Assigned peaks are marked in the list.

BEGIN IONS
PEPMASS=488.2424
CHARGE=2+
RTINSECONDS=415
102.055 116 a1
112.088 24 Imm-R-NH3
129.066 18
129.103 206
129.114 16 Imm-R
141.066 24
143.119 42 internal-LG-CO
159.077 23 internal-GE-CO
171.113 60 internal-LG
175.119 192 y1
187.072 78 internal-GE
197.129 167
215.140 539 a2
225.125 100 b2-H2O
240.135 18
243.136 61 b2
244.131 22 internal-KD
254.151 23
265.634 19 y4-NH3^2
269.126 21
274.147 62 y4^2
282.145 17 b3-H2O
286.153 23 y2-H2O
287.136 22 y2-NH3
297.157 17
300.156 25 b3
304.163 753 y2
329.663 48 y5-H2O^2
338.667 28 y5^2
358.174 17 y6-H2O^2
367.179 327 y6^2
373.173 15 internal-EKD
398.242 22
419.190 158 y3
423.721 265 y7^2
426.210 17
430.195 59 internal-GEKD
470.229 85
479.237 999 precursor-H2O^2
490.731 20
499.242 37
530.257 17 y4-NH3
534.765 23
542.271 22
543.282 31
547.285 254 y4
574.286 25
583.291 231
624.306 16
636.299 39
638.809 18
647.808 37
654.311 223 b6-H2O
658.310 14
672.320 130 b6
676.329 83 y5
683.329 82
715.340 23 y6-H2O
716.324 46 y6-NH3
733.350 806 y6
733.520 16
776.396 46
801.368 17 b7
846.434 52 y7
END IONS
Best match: ELGEKDER
Estimated probability: 99%
Could also be: -
Modified residues: none
Intensity explained: 82%
Backbone bonds with an ion: 7 of 7
From protein: Lon protease (lon, A0A1M6FKV4)
Location: 237-244
Measured neutral mass: 974.470 Da
Residues the ladder does not order: none

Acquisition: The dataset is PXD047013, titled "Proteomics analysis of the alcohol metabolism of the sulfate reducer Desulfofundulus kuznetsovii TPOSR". Sample origin: Desulfofundulus sp. TPOSR. The sample: strain: TPOSR (DSM 110707); genome: GCF_011393055.1; material: cells; treatment: lactate (20 mM) as electron donor; time: mid-exponential phase. Peptides were produced with trypsin as the protease. Acquisition details: instrument Orbitrap Exploris 480, fragmentation HCD.